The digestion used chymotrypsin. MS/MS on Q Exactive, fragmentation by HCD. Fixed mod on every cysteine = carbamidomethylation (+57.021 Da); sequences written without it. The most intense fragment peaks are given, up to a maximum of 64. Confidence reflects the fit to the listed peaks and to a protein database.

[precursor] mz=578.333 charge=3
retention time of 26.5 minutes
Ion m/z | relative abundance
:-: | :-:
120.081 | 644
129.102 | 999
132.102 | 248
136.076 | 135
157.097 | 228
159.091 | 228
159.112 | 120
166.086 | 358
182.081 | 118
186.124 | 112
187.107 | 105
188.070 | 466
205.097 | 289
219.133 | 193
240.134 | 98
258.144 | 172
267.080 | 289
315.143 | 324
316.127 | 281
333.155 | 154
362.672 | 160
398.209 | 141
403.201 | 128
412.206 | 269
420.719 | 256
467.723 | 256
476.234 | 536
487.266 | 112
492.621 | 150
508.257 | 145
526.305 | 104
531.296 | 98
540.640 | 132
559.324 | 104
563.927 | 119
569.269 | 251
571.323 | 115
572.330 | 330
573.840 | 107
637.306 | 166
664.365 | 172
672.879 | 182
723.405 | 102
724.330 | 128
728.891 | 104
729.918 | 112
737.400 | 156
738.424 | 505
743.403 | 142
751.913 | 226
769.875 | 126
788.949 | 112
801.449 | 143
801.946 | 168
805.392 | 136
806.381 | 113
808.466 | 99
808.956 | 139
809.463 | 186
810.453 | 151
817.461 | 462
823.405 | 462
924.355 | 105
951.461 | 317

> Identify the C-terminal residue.
L/I, leucine or isoleucine.

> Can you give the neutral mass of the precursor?
The m/z less the proton mass (1.00728), all multiplied by 3, is 1731.977 Da.

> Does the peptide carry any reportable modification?
None.

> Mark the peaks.
- a2, 129.102
- y1, 132.102
- b2, 157.097
- y3^2, 159.112
- b3-18, 240.134
- b3, 258.144
- y13^3, 492.621
- y14^3, 526.305
- b10^2, 531.296
- y5, 559.324
- p-18^3, 572.330
- b14-17^2, 728.891
- y13-17^2, 729.918
- b14^2, 737.400
- y13^2, 738.424
- y14^2, 788.949
- b15^2, 801.449
- b15^2 iso1, 801.946
- y7, 809.463
- y15^2, 817.461

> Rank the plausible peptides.
VGTPGRIKDHIQNGKL
Certainty: 99%